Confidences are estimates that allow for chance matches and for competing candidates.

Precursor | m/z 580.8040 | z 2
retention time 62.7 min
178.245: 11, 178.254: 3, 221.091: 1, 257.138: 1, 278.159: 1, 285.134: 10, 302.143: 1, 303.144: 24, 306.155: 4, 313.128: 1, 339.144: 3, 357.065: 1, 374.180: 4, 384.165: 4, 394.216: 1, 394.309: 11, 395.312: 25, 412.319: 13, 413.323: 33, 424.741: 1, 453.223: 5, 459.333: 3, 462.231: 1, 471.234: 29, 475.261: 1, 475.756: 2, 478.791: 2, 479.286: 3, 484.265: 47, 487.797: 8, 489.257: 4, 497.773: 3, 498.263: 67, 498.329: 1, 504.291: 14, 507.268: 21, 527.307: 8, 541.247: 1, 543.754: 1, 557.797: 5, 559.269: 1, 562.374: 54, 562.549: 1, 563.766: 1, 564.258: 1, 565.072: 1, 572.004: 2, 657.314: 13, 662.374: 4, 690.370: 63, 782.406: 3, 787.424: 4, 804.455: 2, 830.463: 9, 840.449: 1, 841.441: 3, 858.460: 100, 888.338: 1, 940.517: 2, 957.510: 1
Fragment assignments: 303.144: y2, 374.180: y3, 471.234: y4, 657.314: y5, 504.291: b4, 690.370: b5, 787.424: b6, 394.216: b6++, 858.460: b7, 498.263: b8++, 285.134: y2-H2O, 453.223: y4-H2O, 840.449: b7-H2O, 841.441: b7-NH3, 489.257: b8-H2O++, 662.374: a5, 830.463: a7, 306.155: internal PAH
Ranked matches: {"RTFVWPAHF": 0.99}
Molecular formula: C58H77N15O11
Theoretical neutral mass: 1159.5927 Da
Precursor error: +0.6 ppm
Matched intensity: 55%
Bond coverage: 5 of 8
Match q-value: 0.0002
Order not shown by the fragments: R1-V4

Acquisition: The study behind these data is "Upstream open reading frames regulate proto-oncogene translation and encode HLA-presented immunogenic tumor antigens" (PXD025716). Sample origin: Homo sapiens. Sample details: material: CD34-enriched hematopoietic progenitor cells from mobilized blood; clinical group: benign (no hematological malignancy); extract: HLA class I peptides (W6/32 immunoaffinity); method: nano-LC-MS/MS, Orbitrap Fusion Lumos, CID, positive. Digestion: none; peptides measured without protease treatment. Peptide fragmentation: CID.